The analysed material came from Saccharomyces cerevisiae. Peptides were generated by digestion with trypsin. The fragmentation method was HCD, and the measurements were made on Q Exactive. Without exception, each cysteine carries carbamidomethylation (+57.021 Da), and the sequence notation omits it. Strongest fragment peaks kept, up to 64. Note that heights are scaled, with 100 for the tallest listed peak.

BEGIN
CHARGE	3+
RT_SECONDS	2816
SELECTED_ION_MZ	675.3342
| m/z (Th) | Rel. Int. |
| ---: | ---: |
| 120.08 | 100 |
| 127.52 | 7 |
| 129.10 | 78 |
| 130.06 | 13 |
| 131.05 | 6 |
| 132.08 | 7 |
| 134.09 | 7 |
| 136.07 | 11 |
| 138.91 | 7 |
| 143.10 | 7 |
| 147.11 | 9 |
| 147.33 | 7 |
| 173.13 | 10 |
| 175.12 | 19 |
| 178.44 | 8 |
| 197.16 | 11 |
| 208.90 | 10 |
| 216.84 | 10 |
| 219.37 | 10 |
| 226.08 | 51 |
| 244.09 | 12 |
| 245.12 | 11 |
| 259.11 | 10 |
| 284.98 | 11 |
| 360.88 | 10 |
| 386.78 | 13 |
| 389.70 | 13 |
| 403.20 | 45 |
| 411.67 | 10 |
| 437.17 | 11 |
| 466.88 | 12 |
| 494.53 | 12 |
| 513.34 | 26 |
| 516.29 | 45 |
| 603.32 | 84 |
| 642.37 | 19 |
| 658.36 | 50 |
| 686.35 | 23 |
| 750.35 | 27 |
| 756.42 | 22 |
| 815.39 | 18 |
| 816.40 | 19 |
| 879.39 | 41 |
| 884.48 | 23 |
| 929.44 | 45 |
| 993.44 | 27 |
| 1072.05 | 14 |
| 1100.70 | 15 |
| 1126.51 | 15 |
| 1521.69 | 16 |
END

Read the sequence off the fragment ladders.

Neutral mass 2022.981 Da (precursor m/z 675.3342, 3+).

From the C-terminus, the y series, with water plus one proton (19.018) as its origin:
y1 175.12: +156.10 = R
y3 403.20: +228.08 = a gap (could be M + P, or N + N, in either order)
y4 516.29: +113.09 = L/I
y5 603.32: +87.03 = S
y6 750.35: +147.03 = M(+15.99)
y7 879.39: +129.04 = E
y8 993.44: +114.05 = N
Going from the last y ion to the whole peptide (MH+): 1030.55 = an unresolved gap

b series from the N-terminal end, starting value H+ (1.007):
b ion 513.34: +512.33 = an unresolved gap
b ion 642.37: +129.03 = E
b ion 756.42: +114.05 = N
b ion 884.48: +128.06 = Q

Across the two ladders, b 884.48 to the complement of y 993.44: 147.08 = F

Combined: [512.33 Da]ENQFNEM(ox)SL[228.08 Da]R. These steps give only the mass of each gap. Each L may be isoleucine.

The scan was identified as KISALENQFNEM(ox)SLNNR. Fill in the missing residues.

KISAL accounts for the 512.33 gap (calc. 512.332).
NN accounts for the 228.08 gap (calc. 228.086).
Whole peptide: calculated 2022.979 Da, measured 2022.981.

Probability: 0.99
Fragment assignments:
120.08: Imm-F
175.12: y1
226.08: int. EN-18
244.09: int. EN
403.20: y3
513.34: b5
516.29: y4
603.32: y5
642.37: b6
686.35: y6-64
750.35: y6
756.42: b7
815.39: y7-64
879.39: y7
884.48: b8
929.44: y8-64
993.44: y8